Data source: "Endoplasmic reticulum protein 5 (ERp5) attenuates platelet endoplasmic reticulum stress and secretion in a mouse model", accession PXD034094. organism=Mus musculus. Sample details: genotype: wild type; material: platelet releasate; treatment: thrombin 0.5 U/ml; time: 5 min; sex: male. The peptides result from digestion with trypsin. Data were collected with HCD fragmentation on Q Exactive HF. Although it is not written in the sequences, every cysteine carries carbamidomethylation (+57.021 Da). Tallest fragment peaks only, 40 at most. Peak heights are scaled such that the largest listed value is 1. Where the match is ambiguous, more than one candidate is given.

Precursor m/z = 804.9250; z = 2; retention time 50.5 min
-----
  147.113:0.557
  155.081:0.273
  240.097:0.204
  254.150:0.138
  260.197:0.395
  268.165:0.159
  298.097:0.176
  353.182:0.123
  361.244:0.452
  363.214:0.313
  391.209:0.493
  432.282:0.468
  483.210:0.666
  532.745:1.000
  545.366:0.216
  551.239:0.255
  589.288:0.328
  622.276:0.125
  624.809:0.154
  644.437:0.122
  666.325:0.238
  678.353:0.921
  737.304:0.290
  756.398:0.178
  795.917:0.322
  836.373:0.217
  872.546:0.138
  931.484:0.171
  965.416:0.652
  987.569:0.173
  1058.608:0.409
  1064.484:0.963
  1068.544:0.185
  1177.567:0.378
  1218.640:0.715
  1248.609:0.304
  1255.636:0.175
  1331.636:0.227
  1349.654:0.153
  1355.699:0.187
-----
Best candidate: PGVHCADVEVIATLK (prob. 0.99)
Precursor mass error: +0.8 ppm
Bond coverage: 14 of 14
From protein: Chemokine subfamily B Cys-X-Cys (Ppbp, Q9EQI5)
Residues: 74-88
Protein's organism: Mus musculus
Measured neutral mass: 1607.835 Da
Residues the ladder does not order: none
Fragment matches: {"y1": 147.113, "b2": 155.081, "b3": 254.150, "y2": 260.197, "internal-HC": 298.097, "y3": 361.244, "a4": 363.214, "b4": 391.209, "y4": 432.282, "b9²⁺": 483.210, "b10²⁺": 532.745, "y5": 545.366, "b5": 551.239, "b11²⁺": 589.288, "b6": 622.276, "b12²⁺": 624.809, "y6": 644.437, "b13-H2O²⁺": 666.325, "y12²⁺": 678.353, "b7": 737.304, "y14²⁺": 756.398, "precursor-H2O²⁺": 795.917, "b8": 836.373, "y8": 872.546, "b9": 965.416, "y9": 987.569, "y10": 1058.608, "b10": 1064.484, "b11": 1177.567, "y11": 1218.640, "b12": 1248.609, "b13-H2O": 1331.636, "b13": 1349.654, "y12": 1355.699}